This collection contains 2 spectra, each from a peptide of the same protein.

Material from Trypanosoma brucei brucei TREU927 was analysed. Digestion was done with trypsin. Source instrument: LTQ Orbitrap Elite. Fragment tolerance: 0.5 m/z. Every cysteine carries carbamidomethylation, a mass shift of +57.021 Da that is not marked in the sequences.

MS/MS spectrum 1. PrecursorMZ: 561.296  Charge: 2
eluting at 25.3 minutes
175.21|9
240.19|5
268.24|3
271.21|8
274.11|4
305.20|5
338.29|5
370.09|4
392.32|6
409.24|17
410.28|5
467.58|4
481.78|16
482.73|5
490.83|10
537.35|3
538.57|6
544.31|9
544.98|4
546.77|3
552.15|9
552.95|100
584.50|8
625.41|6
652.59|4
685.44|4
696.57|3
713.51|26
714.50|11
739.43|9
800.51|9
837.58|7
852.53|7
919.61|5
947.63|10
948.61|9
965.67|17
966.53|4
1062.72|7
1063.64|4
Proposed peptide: RQWLESFR - 99%
Assigned peaks:
- y1 +R, 175.21
- y3 +SF, 409.24
- y6 +WLE, 837.58
- y7 +Q, 965.67
- b4, 584.50
- b5 +E, 713.51
- b6 +S, 800.51
- b7 +F, 947.63
- y2-NH3, 305.20
- y3-NH3, 392.32
- b2-NH3, 268.24
- b5-NH3, 696.57
- a5, 685.44
- a7, 919.61
- p-H2O^2, 552.15
- y3+i, 410.28
- b5+i, 714.50
- y7+i, 966.53

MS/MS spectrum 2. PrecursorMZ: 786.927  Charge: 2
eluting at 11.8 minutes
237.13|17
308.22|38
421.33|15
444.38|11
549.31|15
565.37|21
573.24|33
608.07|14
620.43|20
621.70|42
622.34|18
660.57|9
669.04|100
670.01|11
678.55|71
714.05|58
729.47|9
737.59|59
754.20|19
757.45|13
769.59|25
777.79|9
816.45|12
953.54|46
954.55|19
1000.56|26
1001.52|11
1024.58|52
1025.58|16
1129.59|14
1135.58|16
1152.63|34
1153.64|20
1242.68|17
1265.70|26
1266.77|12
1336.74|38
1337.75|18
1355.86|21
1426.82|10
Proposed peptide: VHALQAHQDELLAK - 99%
Assigned peaks:
- y4, 444.38
- y5 +E, 573.24
- y7 +QD, 816.45
- y8 +H, 953.54
- y9 +A, 1024.58
- y10 +Q, 1152.63
- y11 +L, 1265.70
- y12 +A, 1336.74
- y12^2, 669.04
- y13^2 +H, 737.59
- b2 +VH, 237.13
- b3 +A, 308.22
- b4 +L, 421.33
- b5 +Q, 549.31
- b6 +A, 620.43
- b7 +H, 757.45
- b9 +QD, 1000.56
- b10 +E, 1129.59
- b10^2, 565.37
- b11 +L, 1242.68
- b11^2, 621.70
- b12 +L, 1355.86
- b12^2, 678.55
- b13 +A, 1426.82
- b13^2, 714.05
- y10-NH3, 1135.58
- a7, 729.47
- p-H2O^2, 777.79
- y8+i, 954.55
- b9+i, 1001.52
- y9+i, 1025.58
- y10+i, 1153.64
- y11+i, 1266.77

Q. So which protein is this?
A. Uncharacterized protein (Tb09.211.3000, Q38DK6).

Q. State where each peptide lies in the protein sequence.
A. RQWLESFR (63-70), VHALQAHQDELLAK (342-355).

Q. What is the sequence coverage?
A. Residues covered: 22; residues in the protein: 440; coverage: 5%.